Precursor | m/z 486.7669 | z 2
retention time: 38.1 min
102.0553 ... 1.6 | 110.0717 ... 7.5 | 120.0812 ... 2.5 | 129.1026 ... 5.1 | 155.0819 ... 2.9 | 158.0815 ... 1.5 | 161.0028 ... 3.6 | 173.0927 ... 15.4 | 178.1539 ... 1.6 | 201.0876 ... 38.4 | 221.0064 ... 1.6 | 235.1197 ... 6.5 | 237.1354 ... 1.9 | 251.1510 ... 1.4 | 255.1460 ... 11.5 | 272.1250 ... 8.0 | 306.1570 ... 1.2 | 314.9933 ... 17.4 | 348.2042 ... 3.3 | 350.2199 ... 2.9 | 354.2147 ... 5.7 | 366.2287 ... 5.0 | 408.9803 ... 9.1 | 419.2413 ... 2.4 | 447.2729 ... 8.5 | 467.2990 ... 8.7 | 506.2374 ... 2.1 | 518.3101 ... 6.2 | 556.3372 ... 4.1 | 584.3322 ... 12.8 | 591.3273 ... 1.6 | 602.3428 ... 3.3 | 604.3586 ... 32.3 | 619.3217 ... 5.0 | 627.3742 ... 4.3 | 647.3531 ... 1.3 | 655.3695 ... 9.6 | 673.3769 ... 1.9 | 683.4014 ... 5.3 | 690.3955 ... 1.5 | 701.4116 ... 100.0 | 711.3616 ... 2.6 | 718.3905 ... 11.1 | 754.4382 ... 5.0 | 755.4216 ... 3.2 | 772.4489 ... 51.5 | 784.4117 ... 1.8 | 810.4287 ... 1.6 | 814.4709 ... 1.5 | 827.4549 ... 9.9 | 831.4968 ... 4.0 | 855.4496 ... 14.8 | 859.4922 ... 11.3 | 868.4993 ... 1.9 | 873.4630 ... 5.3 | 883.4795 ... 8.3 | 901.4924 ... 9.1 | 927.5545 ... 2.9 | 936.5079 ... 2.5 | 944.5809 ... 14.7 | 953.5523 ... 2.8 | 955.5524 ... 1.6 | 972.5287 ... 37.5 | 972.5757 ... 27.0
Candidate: AEAPHLVHV 99%
Elemental formula: C44H69N13O12
Mass error: +0.4 ppm
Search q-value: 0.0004
Protein match: Alpha-L-iduronidase (IDUA, P35475)
Location: 26-34
Observed mass: 971.519 Da
Explained peaks:
y2 255.15
y3 354.21
y4 467.30
y5 604.36
y6 701.41
y7 772.45
y8 901.49
b2 201.09
b3 272.13
b5 506.24
b6 619.32
b7 718.39
b8 855.45
y2-H2O 237.14
y8-H2O 883.48
a2 173.09
a6 591.33
a7 690.40
a8 827.45
parent 972.53
int. PH 235.12
int. HL 251.15
int. APH 306.16
int. PHL 348.20
int. HLV 350.22
int. APHL 419.24
int. PHLV 447.27
int. PHLVH 584.33
immonium E 102.06
immonium H 110.07

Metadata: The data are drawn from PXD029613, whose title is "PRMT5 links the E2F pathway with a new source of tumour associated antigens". Sample origin: Homo sapiens. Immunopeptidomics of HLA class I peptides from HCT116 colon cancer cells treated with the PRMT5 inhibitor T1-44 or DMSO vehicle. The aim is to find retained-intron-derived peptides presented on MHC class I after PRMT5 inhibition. Sample conditions: strain: HCT116; material: colon cancer cells. The samples were not digested with a protease. The mass spectrometer was Orbitrap Fusion Lumos.